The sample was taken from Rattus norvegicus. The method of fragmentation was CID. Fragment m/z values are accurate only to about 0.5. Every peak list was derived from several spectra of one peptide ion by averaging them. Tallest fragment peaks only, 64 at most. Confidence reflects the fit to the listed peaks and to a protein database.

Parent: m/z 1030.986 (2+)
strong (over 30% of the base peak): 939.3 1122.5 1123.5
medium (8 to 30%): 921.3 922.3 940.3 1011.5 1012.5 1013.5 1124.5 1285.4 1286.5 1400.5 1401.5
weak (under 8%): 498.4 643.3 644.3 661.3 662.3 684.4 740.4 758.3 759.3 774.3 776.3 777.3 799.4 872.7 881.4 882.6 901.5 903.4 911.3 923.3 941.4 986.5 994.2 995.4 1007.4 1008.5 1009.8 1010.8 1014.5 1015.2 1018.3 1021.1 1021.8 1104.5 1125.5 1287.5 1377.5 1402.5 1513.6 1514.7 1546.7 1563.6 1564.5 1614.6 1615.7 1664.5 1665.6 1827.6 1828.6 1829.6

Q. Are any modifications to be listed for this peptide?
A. No, none.

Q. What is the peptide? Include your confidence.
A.
1. LWFTLDYPPEDWTYSK: 99%

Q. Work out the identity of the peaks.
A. y5 684.4 | y6 799.4 | y9 1122.5 | y10 1285.4 | y11 1400.5 | y12 1513.6 | y13 1614.6 | y14++ 881.4 | b5 661.3 | b6 776.3 | b7 939.3 | b11 1377.5 | b12 1563.6 | b14 1827.6 | y8-H2O 1007.4 | y9-H2O 1104.5 | b5-H2O 643.3 | b6-H2O 758.3 | b7-H2O 921.3 | b5 isotope 662.3 | b6 isotope 777.3 | b7-H2O isotope 922.3 | b7 isotope 940.3 | y9 isotope 1123.5 | y10 isotope 1286.5 | y11 isotope 1401.5 | y12 isotope 1514.7 | b12 isotope 1564.5 | y13 isotope 1615.7 | b14 isotope 1828.6